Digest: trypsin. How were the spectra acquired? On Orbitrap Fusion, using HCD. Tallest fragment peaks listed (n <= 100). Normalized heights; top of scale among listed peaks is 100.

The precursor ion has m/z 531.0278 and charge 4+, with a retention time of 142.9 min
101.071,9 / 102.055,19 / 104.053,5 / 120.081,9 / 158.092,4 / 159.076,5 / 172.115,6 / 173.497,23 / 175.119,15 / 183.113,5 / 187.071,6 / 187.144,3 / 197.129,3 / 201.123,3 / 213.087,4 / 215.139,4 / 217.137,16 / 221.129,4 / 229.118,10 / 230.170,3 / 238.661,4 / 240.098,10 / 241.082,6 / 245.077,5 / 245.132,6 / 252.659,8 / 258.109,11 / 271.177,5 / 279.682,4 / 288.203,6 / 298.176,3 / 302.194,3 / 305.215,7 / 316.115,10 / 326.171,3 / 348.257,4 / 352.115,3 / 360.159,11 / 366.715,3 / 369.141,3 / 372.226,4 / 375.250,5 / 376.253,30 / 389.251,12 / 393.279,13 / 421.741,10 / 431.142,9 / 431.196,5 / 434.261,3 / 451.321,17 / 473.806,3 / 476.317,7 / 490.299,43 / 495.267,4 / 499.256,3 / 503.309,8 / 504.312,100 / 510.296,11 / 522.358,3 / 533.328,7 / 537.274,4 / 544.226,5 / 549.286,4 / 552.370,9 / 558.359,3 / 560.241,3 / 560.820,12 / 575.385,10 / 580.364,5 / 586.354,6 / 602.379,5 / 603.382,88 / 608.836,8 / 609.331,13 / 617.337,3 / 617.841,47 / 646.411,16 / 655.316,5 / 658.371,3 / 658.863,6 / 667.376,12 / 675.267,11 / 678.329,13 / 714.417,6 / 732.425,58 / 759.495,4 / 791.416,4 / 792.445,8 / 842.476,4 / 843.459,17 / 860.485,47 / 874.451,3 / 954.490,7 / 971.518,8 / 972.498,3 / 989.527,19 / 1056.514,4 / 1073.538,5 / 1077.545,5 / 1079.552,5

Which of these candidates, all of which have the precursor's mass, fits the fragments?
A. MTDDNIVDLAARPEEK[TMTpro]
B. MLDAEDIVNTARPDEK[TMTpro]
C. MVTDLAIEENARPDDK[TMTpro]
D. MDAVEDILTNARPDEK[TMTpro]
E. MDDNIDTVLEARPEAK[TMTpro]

B, peptide MLDAEDIVNTARPDEK[TMTpro].

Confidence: 99%
Peak identities:
imm(E)	102.055
imm(M)	104.053
a2	217.137
b2	245.132
tag ion	305.215
b3	360.159
b4	431.196
y1	451.321
y6^2+	510.296
b5	560.241
y7^2+	560.820
y2	580.364
y8-18^2+	608.836
y8-17^2+	609.331
y8^2+	617.841
y9-18^2+	658.371
y9-17^2+	658.863
y9^2+	667.376
b6	675.267
y4	792.445